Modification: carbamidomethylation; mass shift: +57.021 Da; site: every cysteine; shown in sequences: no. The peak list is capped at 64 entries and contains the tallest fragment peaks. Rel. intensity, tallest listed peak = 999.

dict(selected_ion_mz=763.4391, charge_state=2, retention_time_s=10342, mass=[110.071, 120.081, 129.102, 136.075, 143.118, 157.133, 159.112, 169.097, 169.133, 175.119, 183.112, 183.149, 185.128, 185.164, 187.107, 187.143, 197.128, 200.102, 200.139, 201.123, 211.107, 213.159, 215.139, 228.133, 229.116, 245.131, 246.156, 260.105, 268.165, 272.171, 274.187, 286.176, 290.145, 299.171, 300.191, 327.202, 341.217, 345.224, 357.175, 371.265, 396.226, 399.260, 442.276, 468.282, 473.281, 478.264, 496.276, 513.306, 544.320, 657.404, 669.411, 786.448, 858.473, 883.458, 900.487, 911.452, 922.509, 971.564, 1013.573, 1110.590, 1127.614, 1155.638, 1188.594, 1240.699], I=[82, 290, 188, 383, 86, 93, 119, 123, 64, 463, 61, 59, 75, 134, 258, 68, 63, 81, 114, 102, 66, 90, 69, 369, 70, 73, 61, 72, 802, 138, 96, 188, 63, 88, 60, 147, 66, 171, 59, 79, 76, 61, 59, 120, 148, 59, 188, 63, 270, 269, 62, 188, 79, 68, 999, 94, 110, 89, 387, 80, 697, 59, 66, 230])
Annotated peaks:
y1 175.119
y2 274.187
y3 345.224
y4 473.281
y5 544.320
y6 657.404
y7 786.448
y8 900.487
y9 1013.573
y10 1127.614
y11 1240.699
b2 187.107
b3 286.176
b4 399.260
b5 513.306
y8-NH3 883.458
y10-NH3 1110.590
b2-H2O 169.097
b3-H2O 268.165
b5-NH3 496.276
a2 159.112
a4 371.265
internal LA-CO 157.133
internal LA 185.128
internal VL-CO 185.164
internal AQ 200.102
internal LN-CO 200.139
internal VL 213.159
internal LN 228.133
internal QAV 299.171
internal SVL 300.191
internal VLN 327.202
internal LNI 341.217
internal INE 357.175
Putative peptide: VSVLNINELAQAVR 99%
Explained intensity: 71%
Bonds covered: 12 of 13
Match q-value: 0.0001
Neutral mass: 1524.864 Da
Order not fixed by the main ion series: V1-S2

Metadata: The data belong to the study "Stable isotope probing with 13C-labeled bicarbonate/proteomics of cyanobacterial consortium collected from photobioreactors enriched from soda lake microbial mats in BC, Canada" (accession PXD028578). Experimental condition: organism: cyanobacterial consortium (Candidatus Phormidium alkaliphilum with heterotrophic bacteria); material: cell pellet; treatment: 13C-bicarbonate (2% 13C); setting: stirred photobioreactor, 16:8 h light:dark. Digestion of the proteins employed trypsin. MS/MS on Q Exactive, fragmentation by HCD.